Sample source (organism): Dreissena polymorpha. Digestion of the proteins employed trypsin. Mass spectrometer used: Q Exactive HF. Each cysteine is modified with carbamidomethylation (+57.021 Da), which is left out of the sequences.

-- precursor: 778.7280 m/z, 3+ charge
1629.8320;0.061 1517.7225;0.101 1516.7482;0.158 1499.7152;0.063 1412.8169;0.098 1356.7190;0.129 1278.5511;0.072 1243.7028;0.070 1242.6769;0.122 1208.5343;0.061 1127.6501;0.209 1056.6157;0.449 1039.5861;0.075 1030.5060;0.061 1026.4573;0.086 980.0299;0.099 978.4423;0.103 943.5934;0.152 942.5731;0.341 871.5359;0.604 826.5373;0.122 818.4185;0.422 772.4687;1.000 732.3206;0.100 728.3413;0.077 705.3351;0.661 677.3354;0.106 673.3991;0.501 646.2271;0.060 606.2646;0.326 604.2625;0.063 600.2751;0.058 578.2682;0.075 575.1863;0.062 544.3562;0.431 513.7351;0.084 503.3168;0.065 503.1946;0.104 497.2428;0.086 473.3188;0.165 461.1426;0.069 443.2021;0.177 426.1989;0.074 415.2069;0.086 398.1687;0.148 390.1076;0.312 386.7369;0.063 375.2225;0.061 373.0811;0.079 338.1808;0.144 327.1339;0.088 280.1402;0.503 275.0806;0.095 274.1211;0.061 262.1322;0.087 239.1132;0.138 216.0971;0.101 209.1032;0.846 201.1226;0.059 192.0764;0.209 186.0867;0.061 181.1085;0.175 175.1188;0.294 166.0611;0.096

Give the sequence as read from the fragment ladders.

The neutral mass of the precursor (m/z 778.7280, 3+) is 2333.162 Da.

Reading from the C-terminal end, the y series starts at water plus a proton (19.018):
y1 175.1188: +156.1010 = R
y(n) 473.3188: +298.2000 = a gap (residues unknown)
y(n) 544.3562: +71.0374 = A
y(n) 673.3991: +129.0429 = E
y(n) 772.4687: +99.0696 = V
y(n) 871.5359: +99.0672 = V
y(n) 942.5731: +71.0372 = A
y(n) 1056.6157: +114.0426 = N
y(n) 1127.6501: +71.0344 = A
y(n) 1242.6769: +115.0268 = D
y(n) 1356.7190: +114.0421 = N
y(n) 1516.7482: +160.0292 = C(+57.02)
y(n) 1629.8320: +113.0838 = L/I
Last y -> MH+ (whole peptide): 704.34 = a gap (residues unknown)

b series | from N-terminus | start H+ (1.007):
b2 209.1032: +208.0959 = a gap consistent with A + H
b3 280.1402: +71.0370 = A
b4 443.2021: +163.0619 = Y
b5 606.2646: +163.0625 = Y
b6 705.3351: +99.0705 = V
b7 818.4185: +113.0834 = L/I
b8 978.4423: +160.0238 = C(+57.02)
b(n) 1278.5511: +300.1088 = a gap consistent with H + Y, or N + W

Together the steps give [208.0959 Da]AYYVLCNDANAVVEA[298.2000 Da]R, with each open stretch written as its mass. Any L could be I.

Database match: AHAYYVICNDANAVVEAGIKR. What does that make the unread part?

208.0959: AH, 208.096 by calculation
298.2000: GIK, 298.200 by calculation
Whole peptide: calculated 2333.159 Da, measured 2333.162.

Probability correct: 99%
Peak annotations: y1 = 175.1188, a2 = 181.1085, int(AN) = 186.0867, b2 = 209.1032, b3-H2O = 262.1322, int(IC) = 274.1211, int(CN) = 275.0806, b3 = 280.1402, int(YY) = 327.1339, y7 2+ = 386.7369, int(CND) = 390.1076, int(AYY) = 398.1687, a4 = 415.2069, int(YYV) = 426.1989, b4 = 443.2021, int(CNDA) = 461.1426, y4 = 473.3188, int(ICND) = 503.1946, y5 = 544.3562, a5 = 578.2682, b10 2+ = 604.2625, b5 = 606.2646, y6 = 673.3991, a6 = 677.3354, b6 = 705.3351, b13 2+ = 732.3206, y7 = 772.4687, b7 = 818.4185, y8 = 871.5359, y9 = 942.5731, b8 = 978.4423, y10-NH3 = 1039.5861, y10 = 1056.6157, y11 = 1127.6501, y12 = 1242.6769, b11 = 1278.5511, y13 = 1356.7190, y14-NH3 = 1499.7152, y14 = 1516.7482, y15 = 1629.8320